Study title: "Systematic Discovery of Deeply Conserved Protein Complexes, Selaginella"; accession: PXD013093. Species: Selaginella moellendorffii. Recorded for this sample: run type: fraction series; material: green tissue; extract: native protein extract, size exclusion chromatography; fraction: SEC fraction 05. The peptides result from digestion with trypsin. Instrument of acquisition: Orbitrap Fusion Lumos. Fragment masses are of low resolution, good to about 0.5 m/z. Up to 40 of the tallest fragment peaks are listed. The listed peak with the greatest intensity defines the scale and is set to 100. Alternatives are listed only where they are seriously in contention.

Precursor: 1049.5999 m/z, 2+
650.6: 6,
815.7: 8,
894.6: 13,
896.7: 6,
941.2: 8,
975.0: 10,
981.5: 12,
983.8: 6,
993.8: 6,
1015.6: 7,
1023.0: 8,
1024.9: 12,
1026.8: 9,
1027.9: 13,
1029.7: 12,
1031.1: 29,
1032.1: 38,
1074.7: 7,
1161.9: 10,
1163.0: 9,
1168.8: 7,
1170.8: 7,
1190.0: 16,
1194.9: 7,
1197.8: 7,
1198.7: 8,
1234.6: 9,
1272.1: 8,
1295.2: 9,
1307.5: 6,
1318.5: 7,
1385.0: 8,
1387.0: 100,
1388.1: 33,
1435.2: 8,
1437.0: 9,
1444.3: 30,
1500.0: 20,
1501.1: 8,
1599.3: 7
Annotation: 1024.9 b11; 1074.7 y10; 1161.9 y11; 1272.1 y13-H2O; 1387.0 y14; 1388.1 y14 iso1; 1500.0 y15; 1501.1 y15 iso1; 1599.3 y16
Assignment: AVESLVLPGASFVLNVLGQGK, probable
PTMs: none; Formula: C96H160N24O28; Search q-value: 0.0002; Neutral mass: 2097.185 Da; Residues the ladder does not order: A1-L5, P8-A10, F12-K21